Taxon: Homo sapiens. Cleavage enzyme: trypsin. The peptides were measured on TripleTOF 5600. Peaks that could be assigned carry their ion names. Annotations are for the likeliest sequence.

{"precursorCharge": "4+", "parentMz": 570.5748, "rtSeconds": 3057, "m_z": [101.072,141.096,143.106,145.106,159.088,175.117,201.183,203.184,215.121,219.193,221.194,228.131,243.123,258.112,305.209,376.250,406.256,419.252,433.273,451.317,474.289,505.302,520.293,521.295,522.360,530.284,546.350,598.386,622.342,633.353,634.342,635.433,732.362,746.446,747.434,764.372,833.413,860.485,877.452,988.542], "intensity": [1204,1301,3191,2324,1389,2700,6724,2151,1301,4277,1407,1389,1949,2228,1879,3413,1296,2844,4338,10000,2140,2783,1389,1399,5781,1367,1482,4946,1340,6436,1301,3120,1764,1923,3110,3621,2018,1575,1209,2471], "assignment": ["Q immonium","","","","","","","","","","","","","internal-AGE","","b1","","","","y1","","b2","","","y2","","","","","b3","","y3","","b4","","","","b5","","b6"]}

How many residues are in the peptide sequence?
The peptide has 17 residues.

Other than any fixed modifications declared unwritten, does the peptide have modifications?
Yes, as follows: an iTRAQ 8-plex tag on the N-terminus and an iTRAQ 8-plex tag on K17.

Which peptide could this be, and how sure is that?
[iTRAQ8plex]-AEQINQAAGEASAVLAK[iTRAQ8plex] 99%

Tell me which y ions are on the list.
y1, y2 and y3.

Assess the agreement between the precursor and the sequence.
Against the calculated m/z of 570.5758, the error is -1.8 ppm.